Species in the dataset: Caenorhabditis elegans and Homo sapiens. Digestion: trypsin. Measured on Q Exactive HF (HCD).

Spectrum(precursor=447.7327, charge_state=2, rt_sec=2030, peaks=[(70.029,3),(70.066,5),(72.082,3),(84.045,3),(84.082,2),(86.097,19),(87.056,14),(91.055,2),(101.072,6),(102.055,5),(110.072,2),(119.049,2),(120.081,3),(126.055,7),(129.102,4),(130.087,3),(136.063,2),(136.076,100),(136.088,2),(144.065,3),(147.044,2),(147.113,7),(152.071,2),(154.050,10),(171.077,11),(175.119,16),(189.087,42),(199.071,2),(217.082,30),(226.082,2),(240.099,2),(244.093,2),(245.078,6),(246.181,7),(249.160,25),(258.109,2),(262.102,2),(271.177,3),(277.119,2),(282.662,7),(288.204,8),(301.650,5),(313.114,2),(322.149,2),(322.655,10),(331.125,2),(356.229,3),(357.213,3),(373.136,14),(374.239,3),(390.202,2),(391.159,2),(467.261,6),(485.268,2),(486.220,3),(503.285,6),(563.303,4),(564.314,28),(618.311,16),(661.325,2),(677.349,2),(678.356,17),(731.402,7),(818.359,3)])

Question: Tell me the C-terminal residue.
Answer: Lysine, K.

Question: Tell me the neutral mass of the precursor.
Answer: 893.451 Da. Working: subtract the proton mass 1.00728 from the m/z, then multiply by 2.

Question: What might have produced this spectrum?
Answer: YLDEQVK
Reliability: 99%

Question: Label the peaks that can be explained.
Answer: 136.08 immonium Y, 249.16 a2, 86.10 immonium L/I, 618.31 y5, 373.14 DEQ internal, 246.18 y2, 731.40 y6, 147.11 y1, 101.07 immonium Q, 503.29 y4, 102.06 immonium E, 129.10 y1-H2O, 72.08 immonium V, 130.09 y1-NH3, 357.21 y3-NH3, 84.05 immonium E-H2O, 486.22 LDEQ internal, 374.24 y3, 356.23 y3-H2O, 84.08 immonium K-NH3, 485.27 y4-H2O

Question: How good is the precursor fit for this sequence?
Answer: With a calculated m/z of 447.7320, the error comes to +1.6 ppm.

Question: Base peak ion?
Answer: The ion at m/z 136.076 is immonium Y, corresponding to the immonium ion of tyrosine.

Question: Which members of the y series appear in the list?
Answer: y1, y2, y3, y4, y5 and y6.